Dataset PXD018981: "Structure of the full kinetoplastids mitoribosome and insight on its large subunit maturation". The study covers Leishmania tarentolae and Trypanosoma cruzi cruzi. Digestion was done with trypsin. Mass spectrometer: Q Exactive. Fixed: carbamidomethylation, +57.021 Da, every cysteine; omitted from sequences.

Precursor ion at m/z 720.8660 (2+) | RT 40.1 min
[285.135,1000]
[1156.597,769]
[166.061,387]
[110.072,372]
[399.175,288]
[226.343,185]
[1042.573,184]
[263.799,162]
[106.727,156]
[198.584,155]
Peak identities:
y9: 1042.57
y10: 1156.60
b2: 285.14
b3: 399.18
imm. H: 110.07
Shortlist:
- FHNLYSSTSTKR (confidence 60%)
Measured neutral mass: 1439.717 Da